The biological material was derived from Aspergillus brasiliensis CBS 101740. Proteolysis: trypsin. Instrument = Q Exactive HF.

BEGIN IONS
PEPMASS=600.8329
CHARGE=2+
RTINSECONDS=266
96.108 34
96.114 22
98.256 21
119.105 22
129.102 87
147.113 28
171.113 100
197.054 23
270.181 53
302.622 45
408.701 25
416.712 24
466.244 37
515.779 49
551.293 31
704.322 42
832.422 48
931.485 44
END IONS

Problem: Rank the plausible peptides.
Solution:
1. VAVVKENGQEK 0.99

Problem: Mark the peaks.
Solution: b2 at 171.113; y1-H2O at 129.102; b3 at 270.181; y9++ at 515.779; y7 at 832.422; y8 at 931.485; y6 at 704.322; y8++ at 466.244; y10++ at 551.293; y1 at 147.113; y7++ at 416.712

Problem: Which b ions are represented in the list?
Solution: b2 and b3.

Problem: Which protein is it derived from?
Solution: T6SS Phospholipase effector Tle1-like catalytic domain-containing protein (ASPBRDRAFT_167625, A0A1L9V2E8), residues 38 to 48.

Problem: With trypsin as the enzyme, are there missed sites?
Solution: 1, located after K5.